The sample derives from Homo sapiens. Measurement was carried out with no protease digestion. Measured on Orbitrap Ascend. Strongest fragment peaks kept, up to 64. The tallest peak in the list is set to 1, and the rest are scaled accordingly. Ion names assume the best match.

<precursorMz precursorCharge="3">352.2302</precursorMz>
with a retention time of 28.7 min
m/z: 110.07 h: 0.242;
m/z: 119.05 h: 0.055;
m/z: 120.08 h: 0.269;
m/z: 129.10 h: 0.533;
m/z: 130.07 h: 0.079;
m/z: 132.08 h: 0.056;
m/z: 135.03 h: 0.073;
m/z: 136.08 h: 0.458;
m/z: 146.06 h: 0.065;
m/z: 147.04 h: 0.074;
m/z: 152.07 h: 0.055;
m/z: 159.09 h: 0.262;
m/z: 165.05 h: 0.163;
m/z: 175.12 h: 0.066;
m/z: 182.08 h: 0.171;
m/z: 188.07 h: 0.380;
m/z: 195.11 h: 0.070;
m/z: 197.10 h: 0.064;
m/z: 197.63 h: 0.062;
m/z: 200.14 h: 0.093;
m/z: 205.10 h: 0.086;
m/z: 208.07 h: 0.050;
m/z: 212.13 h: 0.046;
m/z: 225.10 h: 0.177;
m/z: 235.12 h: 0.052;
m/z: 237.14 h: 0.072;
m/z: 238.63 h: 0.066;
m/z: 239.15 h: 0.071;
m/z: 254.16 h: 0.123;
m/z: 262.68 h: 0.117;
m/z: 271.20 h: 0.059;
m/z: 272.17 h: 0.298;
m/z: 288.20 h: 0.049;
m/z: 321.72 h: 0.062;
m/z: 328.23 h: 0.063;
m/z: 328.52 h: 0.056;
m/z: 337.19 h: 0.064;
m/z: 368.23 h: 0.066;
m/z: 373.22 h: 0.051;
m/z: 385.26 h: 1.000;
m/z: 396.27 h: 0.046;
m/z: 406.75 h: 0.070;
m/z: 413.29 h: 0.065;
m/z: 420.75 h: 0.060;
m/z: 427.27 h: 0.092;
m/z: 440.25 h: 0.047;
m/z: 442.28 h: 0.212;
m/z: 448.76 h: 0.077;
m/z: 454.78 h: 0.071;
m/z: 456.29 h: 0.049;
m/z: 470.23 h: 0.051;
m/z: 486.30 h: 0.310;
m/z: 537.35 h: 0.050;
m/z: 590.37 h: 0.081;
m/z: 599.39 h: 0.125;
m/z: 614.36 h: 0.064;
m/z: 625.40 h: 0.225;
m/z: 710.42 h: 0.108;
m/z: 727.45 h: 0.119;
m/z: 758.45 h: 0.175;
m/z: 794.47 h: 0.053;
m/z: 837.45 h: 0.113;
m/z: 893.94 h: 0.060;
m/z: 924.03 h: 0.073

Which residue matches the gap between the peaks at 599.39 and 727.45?
A residue mass of 128.06, that of glutamine (Q), matches the observed gap of 128.06.

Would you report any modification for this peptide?
Nope.

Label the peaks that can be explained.
200.14 [b2] | 288.20 [y2] | 328.23 [b3] | 368.23 [y3-NH3] | 385.26 [y3] | 456.29 [b4] | 486.30 [y4] | 599.39 [y5] | 710.42 [y6-NH3] | 727.45 [y6]

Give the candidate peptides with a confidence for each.
KAKQLTPRI
Conf.: confident

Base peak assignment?
m/z 385.26 is y3: the last 3 residues (PRI), charge 1+.

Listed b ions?
b2, b3 and b4.